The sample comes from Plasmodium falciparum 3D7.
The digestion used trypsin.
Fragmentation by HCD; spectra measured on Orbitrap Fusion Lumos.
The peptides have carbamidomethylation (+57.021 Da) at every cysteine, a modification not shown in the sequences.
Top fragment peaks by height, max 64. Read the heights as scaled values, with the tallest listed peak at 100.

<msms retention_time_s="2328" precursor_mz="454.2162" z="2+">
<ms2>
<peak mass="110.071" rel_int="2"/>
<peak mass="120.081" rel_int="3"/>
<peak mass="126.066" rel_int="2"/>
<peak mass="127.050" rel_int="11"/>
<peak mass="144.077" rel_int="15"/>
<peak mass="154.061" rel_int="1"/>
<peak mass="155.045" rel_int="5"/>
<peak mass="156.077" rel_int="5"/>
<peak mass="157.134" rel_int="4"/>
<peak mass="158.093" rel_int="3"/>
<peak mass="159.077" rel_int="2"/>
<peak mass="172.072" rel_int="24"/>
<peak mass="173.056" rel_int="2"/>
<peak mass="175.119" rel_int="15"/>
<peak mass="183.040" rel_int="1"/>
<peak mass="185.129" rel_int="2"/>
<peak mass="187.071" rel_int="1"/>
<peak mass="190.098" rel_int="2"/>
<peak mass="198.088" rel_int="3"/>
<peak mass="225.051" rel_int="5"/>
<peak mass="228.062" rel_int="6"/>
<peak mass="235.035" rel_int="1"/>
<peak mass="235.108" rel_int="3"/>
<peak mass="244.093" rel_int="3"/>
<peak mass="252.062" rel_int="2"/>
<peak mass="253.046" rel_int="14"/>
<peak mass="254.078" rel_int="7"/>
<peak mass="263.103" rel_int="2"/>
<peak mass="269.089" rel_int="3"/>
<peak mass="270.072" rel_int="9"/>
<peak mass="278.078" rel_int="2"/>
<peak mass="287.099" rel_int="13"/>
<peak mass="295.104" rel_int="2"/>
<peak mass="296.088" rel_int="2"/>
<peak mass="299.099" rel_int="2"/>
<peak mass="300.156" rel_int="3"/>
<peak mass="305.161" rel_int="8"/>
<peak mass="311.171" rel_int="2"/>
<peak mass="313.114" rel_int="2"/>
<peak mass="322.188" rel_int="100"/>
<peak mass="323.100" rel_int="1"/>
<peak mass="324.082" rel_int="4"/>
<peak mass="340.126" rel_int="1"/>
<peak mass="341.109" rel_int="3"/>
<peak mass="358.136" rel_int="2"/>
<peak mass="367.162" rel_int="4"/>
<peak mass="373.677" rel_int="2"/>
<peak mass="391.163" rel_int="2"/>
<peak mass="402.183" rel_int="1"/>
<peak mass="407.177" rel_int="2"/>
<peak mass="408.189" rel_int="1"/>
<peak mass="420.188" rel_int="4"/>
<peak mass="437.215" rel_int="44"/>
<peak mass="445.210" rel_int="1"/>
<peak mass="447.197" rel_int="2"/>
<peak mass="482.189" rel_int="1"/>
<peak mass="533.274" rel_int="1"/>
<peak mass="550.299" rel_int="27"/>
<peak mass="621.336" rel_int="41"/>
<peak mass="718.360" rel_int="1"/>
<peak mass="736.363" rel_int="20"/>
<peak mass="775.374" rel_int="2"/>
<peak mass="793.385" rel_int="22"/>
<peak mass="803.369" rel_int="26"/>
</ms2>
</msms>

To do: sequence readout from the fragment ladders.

With m/z 454.2162 and charge 2+, the precursor has a neutral mass of 906.418 Da.

y ladder from the C-terminus, baseline water + proton = 19.018:
y1 175.119: +156.101 = R
y2 322.188: +147.069 = F
y3 437.215: +115.027 = D
y4 550.299: +113.084 = L/I
y5 621.336: +71.037 = A
y6 736.363: +115.027 = D
y7 793.385: +57.022 = G
The gap from the last y ion to the whole peptide (MH+) is 114.04, which corresponds to N

b-ion series, N-terminus onward, starting at 1.007 (a proton):
b2 172.072: +171.065 = a gap that could be G + N
b3 287.099: +115.027 = D
b4 358.136: +71.037 = A

NGDALDFR, calculated mass 906.420 Da, is the peptide that was matched. The steps do not tell L from I, so the letters chosen there are not shown by the ladders.

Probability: 99%
Explained peaks: imm F at 120.081, a2 at 144.077, b2-H2O at 154.061, b2-NH3 at 155.045, internal-AL-CO at 157.134, y1-NH3 at 158.093, internal-DA-CO at 159.077, b2 at 172.072, internal-GD at 173.056, y1 at 175.119, internal-AL at 185.129, internal-DA at 187.071, internal-DF-CO at 235.108, internal-GDA at 244.093, internal-DF at 263.103, b3-H2O at 269.089, b3-NH3 at 270.072, b3 at 287.099, internal-DAL at 300.156, y2-NH3 at 305.161, y5^2 at 311.171, y2 at 322.188, b4-H2O at 340.126, b4-NH3 at 341.109, b4 at 358.136, y3-NH3 at 420.188, y3 at 437.215, precursor-H2O^2 at 445.210, y4-NH3 at 533.274, y4 at 550.299, y5 at 621.336, y6-H2O at 718.360, y6 at 736.363, y7-H2O at 775.374, y7 at 793.385